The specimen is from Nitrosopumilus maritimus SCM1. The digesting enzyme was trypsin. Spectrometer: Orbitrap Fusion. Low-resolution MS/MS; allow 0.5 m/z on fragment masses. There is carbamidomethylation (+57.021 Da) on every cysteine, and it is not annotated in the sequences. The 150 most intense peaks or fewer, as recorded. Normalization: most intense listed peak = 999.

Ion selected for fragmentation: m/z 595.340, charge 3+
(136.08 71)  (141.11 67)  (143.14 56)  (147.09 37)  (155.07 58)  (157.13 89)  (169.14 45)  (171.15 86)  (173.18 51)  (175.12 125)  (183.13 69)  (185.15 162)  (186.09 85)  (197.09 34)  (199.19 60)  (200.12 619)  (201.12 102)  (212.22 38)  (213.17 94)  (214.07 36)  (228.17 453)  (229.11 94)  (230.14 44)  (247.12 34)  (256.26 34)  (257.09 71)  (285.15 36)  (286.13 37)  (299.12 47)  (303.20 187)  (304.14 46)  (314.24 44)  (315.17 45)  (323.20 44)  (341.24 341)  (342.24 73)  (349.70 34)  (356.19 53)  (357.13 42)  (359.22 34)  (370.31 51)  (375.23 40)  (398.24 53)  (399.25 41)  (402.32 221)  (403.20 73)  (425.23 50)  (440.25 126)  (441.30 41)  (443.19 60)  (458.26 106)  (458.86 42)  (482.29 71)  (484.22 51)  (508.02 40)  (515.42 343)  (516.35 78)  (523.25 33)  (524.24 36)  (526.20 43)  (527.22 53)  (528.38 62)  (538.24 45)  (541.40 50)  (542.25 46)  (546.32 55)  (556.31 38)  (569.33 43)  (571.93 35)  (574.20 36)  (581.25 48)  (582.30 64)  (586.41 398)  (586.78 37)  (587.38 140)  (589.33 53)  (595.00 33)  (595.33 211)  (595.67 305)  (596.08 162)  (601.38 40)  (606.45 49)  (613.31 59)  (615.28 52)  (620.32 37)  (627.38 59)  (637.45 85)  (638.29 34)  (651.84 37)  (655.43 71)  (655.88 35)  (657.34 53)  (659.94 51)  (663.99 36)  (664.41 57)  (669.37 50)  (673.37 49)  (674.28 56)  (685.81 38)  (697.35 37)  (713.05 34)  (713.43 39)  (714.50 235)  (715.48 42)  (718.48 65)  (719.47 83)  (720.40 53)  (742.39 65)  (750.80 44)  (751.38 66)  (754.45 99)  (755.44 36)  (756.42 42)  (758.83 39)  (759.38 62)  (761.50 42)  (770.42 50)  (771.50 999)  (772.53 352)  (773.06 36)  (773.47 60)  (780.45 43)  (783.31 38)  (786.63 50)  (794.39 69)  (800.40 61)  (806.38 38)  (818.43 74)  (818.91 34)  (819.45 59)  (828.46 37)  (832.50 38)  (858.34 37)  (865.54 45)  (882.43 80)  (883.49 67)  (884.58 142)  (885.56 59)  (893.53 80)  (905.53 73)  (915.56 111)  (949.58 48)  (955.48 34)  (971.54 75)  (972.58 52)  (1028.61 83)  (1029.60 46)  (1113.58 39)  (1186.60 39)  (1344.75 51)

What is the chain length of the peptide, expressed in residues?
Its length is 18 residues.

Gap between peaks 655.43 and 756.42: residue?
The two peaks differ by 100.99; this matches threonine (T), residue mass 101.05.

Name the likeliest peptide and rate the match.
NILVTGGTGSIGQALVQR, 0.99

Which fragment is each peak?
157.13 -> y1-H2O, 171.15 -> b3++, 175.12 -> y1, 200.12 -> a2, 228.17 -> b2, 303.20 -> y2, 341.24 -> b3, 402.32 -> y3, 403.20 -> y3 isotope, 440.25 -> b4, 441.30 -> b4 isotope, 515.42 -> y4, 516.35 -> y4 isotope, 541.40 -> b5, 586.41 -> y5, 637.45 -> b7-H2O, 638.29 -> b7-H2O isotope, 655.43 -> b7, 714.50 -> y6, 715.48 -> y6 isotope, 754.45 -> y7-NH3, 755.44 -> y7-NH3 isotope, 756.42 -> b8, 771.50 -> y7, 772.53 -> y7 isotope, 882.43 -> b10-H2O, 884.58 -> y8, 885.56 -> y8 isotope, 971.54 -> y9, 972.58 -> y9 isotope, 1028.61 -> y10, 1029.60 -> y10 isotope, 1186.60 -> y12, 1344.75 -> y14

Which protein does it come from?
Polysaccharide biosynthesis protein CapD (Nmar_0117, A9A156), residues 9 to 26.

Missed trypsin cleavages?
Count: 0.

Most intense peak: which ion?
m/z 771.50 is labelled y7, which refers to the last 7 residues (GQALVQR), charge 1+.

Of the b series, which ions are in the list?
b2, b3, b4, b5, b7 and b8.